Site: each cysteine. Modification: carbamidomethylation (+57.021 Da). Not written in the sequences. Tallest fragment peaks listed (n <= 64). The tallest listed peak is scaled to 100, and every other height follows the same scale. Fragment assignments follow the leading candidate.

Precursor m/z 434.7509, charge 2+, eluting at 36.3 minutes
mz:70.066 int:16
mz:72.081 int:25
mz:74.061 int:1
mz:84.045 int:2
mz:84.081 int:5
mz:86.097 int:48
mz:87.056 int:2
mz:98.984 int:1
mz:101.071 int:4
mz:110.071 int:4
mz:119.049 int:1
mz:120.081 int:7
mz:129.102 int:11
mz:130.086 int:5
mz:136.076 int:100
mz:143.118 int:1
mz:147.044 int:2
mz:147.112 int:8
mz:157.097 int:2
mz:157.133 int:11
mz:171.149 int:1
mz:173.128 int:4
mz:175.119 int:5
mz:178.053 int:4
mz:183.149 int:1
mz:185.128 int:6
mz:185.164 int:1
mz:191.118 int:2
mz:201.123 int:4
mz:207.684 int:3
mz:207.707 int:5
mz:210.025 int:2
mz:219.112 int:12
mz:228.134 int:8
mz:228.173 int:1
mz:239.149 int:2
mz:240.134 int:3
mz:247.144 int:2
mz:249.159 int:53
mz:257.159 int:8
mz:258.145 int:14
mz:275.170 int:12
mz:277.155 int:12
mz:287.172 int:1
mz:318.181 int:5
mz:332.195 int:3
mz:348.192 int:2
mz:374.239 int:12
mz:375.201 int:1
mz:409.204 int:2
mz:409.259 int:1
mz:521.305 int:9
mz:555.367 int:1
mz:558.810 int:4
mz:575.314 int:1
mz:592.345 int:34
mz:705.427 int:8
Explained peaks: 147.112 is y(1) +K, 275.170 is y(2) +Q, 374.239 is y(3) +V, 521.305 is y(4) +F, 592.345 is y(5) +A, 705.427 is y(6) +L, 277.155 is b(2) +YL, 348.192 is b(3) +A, 129.102 is y(1)-H2O, 130.086 is y(1)-NH3, 257.159 is y(2)-H2O, 258.145 is y(2)-NH3, 575.314 is y(5)-NH3, 249.159 is a(2), 157.133 is internal LA-CO, 185.128 is internal LA, 191.118 is internal AF-CO, 219.112 is internal AF, 228.134 is internal VQ, 247.144 is internal FV, 318.181 is internal AFV, 332.195 is internal LAF, 375.201 is internal FVQ, 72.081 is immonium V, 84.045 is immonium Q-NH3, 84.081 is immonium K-NH3, 86.097 is immonium L/I, 101.071 is immonium Q, 120.081 is immonium F, 136.076 is immonium Y
Hits: {"YLAFVQK": "confident, 99%"}
Chemical formula: C43H65N9O10
Precursor error: +2.1 ppm
Matched intensity: 85%
Bonds covered: 6 of 6
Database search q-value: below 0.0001
Protein's organism: Amycolatopsis mediterranei
Precursor neutral mass: 867.487 Da
Residues whose order the peaks leave open: none

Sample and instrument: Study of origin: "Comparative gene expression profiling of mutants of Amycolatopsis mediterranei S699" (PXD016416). Organism(s): Amycolatopsis mediterranei S699. Sample details: material: cells. Protein digestion was performed with trypsin. The instrument used was Q Exactive.